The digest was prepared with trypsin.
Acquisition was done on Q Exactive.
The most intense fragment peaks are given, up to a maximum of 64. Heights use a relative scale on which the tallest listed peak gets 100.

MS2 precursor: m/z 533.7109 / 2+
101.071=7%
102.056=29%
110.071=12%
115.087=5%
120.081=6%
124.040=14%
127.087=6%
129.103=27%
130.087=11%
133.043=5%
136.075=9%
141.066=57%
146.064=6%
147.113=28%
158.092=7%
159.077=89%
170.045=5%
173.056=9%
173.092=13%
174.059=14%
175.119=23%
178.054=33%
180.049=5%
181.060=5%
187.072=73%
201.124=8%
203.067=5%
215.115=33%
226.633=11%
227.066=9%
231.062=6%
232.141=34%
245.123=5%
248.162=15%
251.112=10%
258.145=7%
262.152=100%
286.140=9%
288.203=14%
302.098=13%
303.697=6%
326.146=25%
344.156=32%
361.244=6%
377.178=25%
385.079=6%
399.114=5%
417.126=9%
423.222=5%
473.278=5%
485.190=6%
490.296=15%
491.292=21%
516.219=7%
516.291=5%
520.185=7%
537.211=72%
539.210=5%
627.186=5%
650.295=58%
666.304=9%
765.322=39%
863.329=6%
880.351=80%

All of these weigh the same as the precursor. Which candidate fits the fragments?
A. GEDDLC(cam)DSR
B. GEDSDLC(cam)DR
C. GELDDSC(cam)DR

Candidate A.

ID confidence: 99%
Identified fragments:
102.056	immonium E
133.043	immonium C(cam)
158.092	y1-NH3
159.077	a2
175.119	y1
187.072	b2
203.067	int(DS)
231.062	int(DD)
245.123	y2-NH3
262.152	y2
302.098	b3
377.178	y3
399.114	b4-H2O
417.126	b4
520.185	y4-NH3
537.211	y4
650.295	y5
765.322	y6
863.329	y7-NH3
880.351	y7